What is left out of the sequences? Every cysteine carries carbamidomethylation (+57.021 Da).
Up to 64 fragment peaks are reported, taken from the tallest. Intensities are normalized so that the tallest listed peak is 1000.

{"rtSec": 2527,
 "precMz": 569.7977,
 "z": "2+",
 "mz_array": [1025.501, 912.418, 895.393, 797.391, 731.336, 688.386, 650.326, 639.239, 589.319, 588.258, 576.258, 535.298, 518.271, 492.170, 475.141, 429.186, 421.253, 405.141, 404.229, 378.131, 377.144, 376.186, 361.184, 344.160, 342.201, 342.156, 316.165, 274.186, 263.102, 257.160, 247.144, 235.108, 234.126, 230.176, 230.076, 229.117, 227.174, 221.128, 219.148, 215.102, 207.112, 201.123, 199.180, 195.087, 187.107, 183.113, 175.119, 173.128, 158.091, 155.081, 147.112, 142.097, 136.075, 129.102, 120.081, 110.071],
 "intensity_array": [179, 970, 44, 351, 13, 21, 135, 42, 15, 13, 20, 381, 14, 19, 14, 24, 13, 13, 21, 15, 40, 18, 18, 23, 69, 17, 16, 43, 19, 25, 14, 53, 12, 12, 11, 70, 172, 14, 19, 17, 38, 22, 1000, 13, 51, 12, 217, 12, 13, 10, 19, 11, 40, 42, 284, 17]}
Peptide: IIDFDNFVR
How sure: near certain
Chemical formula: C53H79N13O15; Monoisotopic mass: 1137.5819 Da; Explained intensity: 89%; Protein's organism: Homo sapiens; Neutral mass: 1137.581 Da
Annotated peaks: 120.081: immonium F, 158.091: y1-NH3, 175.119: y1, 199.180: a2, 201.123: internal ID-CO, 219.148: internal FV-CO, 227.174: b2, 229.117: internal ID, 230.076: internal DN, 235.108: internal DF-CO, 247.144: internal FV, 257.160: y2-NH3, 263.102: internal DF, 274.186: y2, 342.201: b3, 361.184: internal NFV, 376.186: internal IDF, 377.144: internal FDN, 378.131: internal DFD, 404.229: y3-NH3, 421.253: y3, 492.170: internal DFDN, 518.271: y4-NH3, 535.298: y4, 650.326: y5, 797.391: y6, 895.393: y7-NH3, 912.418: y7, 1025.501: y8

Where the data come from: Species sampled: Homo sapiens. Experimental condition: run type: fraction series; strain: MHCC97H; material: cells; health: hepatocellular carcinoma; method: Q Exactive, data-dependent LC-MS/MS. Frag. method: HCD.